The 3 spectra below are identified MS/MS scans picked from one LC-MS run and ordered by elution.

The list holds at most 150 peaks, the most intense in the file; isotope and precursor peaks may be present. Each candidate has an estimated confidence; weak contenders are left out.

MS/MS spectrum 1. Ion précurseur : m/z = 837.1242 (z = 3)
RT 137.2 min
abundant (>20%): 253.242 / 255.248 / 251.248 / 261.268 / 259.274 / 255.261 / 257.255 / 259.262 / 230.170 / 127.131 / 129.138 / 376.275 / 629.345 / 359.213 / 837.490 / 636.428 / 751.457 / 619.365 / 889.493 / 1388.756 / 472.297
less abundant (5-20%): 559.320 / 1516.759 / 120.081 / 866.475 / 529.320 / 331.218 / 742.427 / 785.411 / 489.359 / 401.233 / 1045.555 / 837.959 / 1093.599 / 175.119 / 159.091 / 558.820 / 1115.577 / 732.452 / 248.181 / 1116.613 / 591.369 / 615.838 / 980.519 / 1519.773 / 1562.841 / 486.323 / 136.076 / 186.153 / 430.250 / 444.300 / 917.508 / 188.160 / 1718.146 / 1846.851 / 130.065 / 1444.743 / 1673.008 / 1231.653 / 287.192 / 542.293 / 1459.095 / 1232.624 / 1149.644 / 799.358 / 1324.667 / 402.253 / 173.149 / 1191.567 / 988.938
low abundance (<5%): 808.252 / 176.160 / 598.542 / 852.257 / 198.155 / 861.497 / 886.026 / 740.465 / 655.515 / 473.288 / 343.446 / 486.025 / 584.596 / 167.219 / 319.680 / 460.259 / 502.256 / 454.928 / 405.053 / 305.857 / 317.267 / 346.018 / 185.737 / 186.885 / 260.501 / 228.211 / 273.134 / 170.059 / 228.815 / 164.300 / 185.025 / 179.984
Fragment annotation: [(120.081, "imm(F)"), (127.131, "tag reporter"), (129.138, "tag reporter"), (159.091, "imm(W)"), (230.170, "intact tag"), (331.218, "a1"), (359.213, "b1"), (376.275, "y1"), (402.253, "a2"), (430.250, "b2"), (489.359, "y2"), (529.320, "b3"), (558.820, "b6 2+"), (615.838, "b7 2+"), (636.428, "y3"), (751.457, "y4"), (866.475, "y5"), (980.519, "y6"), (1093.599, "y7"), (1116.613, "b6")]
Peptide candidates: {"(+229.16)-EAVK(+229.16)DDNWLNN(+0.98)DFIK(+229.16)": "95%"}
Formula: C105[13C]12H180N23[15N]3O34
Bonds covered: 12 of 14
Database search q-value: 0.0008
From protein: Malate dehydrogenase (MGAL_10B049307, Q3S892)
Organism: Mytilus galloprovincialis

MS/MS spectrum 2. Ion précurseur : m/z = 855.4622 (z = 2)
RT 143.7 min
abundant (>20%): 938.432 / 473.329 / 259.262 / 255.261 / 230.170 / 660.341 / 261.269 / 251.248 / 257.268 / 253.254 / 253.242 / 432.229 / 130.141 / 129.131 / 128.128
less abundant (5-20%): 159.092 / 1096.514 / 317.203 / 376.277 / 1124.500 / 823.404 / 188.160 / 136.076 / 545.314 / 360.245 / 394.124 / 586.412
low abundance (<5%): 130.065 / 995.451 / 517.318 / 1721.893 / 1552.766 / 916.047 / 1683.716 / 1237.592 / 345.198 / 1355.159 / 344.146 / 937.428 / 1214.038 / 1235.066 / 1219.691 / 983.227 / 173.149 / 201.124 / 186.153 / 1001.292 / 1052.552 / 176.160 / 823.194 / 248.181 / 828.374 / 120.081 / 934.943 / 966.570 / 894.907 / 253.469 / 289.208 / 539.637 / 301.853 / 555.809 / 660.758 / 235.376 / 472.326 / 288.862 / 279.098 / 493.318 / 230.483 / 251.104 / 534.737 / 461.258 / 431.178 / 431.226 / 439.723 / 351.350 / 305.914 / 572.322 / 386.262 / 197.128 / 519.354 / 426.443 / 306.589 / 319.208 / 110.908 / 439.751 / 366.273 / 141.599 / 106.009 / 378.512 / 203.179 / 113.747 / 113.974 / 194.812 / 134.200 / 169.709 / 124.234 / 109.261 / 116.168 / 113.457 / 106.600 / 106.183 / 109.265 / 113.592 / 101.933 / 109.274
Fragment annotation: [(128.128, "tag reporter"), (129.131, "tag reporter"), (130.141, "tag reporter"), (136.076, "imm(Y)"), (159.092, "imm(W)"), (230.170, "intact tag"), (289.208, "a1"), (317.203, "b1"), (344.146, "internal DID"), (376.277, "y1"), (394.124, "internal DYD"), (432.229, "b2"), (473.329, "y2"), (517.318, "a3"), (545.314, "b3"), (586.412, "y3"), (660.341, "b4"), (823.404, "b5"), (938.432, "b6"), (1096.514, "a7"), (1124.500, "b7"), (1237.592, "b8")]
Peptide candidates: {"(+229.16)-SDIDYDWIPK(+229.16)": "99%"}
Formula: C74[13C]8H122N14[15N]2O23
Bonds covered: 9 of 9
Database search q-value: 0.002
From protein: Translocon-associated protein subunit alpha (MGAL_10B037902, A0A8B6FPZ2)
Organism: Mytilus galloprovincialis

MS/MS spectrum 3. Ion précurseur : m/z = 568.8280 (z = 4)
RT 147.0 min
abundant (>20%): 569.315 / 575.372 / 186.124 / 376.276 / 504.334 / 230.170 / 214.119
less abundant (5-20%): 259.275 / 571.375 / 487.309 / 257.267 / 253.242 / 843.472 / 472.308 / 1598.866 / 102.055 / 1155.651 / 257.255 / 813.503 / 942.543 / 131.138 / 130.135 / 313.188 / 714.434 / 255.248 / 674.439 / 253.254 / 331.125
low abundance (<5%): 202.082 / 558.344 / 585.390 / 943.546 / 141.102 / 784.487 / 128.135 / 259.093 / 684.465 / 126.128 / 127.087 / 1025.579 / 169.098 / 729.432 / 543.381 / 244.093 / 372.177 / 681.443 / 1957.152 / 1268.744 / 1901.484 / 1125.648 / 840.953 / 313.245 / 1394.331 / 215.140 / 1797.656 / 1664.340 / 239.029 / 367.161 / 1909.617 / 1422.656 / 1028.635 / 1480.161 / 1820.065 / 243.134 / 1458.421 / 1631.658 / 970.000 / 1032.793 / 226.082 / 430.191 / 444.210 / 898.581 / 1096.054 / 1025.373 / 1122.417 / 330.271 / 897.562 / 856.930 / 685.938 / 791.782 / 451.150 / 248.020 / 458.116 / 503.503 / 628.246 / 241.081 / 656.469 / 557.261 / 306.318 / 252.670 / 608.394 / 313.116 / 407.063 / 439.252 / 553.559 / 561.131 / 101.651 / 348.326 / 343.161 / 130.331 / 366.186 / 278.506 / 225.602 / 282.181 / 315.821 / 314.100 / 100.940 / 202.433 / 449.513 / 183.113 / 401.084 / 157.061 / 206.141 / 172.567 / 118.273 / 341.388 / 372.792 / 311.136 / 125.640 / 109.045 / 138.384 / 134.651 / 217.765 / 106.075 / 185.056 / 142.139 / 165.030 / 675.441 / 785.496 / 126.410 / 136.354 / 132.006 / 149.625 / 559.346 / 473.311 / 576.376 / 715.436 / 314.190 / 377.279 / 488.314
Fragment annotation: [(102.055, "imm(E)"), (126.128, "tag reporter"), (128.135, "tag reporter"), (130.135, "tag reporter"), (131.138, "tag reporter"), (186.124, "a2"), (202.082, "internal SN"), (214.119, "b2"), (215.140, "internal LE-CO"), (226.082, "internal NE-H2O"), (230.170, "intact tag"), (241.081, "internal EE-H2O"), (243.134, "internal LE"), (244.093, "internal NE"), (252.670, "y2 2+"), (259.093, "internal EE"), (313.116, "internal SNE-H2O"), (313.188, "b3"), (314.190, "b3 M+1"), (331.125, "internal SNE"), (343.161, "internal NEV"), (372.177, "internal LEE"), (376.276, "y1"), (377.279, "y1 M+1"), (430.191, "internal SNEV"), (444.210, "internal EISN"), (472.308, "internal NK(+229.16)"), (473.311, "internal NK(+229.16) M+1"), (487.309, "y2-NH3"), (488.314, "y2-NH3 M+1"), (504.334, "y2"), (558.344, "y3-NH3"), (559.346, "y3-NH3 M+1"), (571.375, "internal VNK(+229.16)"), (575.372, "y3"), (576.376, "y3 M+1"), (585.390, "internal NK(+229.16)L"), (674.439, "y4"), (675.441, "y4 M+1"), (684.465, "internal VNK(+229.16)L"), (714.434, "internal NK(+229.16)LE"), (715.436, "internal NK(+229.16)LE M+1"), (729.432, "internal K(+229.16)LEE"), (784.487, "b5"), (785.496, "b5 M+1"), (840.953, "b13-NH3 2+"), (897.562, "b6"), (1155.651, "b8"), (1268.744, "b9"), (1598.866, "b12")]
Peptide candidates: {"NVVNK(+229.16)LEEISNEVAQK(+229.16)": "99%"}
Formula: C93[13C]8H172N24[15N]2O32
Bonds covered: 10 of 15
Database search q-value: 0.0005
From protein: Vitellogenin (MGAL_10B083961, A0A8B6F3S5)
Organism: Mytilus galloprovincialis

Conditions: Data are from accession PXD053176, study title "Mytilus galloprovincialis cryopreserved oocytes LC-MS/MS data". Derived from Mytilus galloprovincialis. Experimental condition: material: oocytes; multiplexed conditions: seawater control, DMSO 1.5 M, ethylene glycol 1.5 M, each cryoprotectant with flash freezing or monitored slow freezing; fraction: 4. Protease for the digest: trypsin. Instrument for these spectra: LTQ Orbitrap Elite.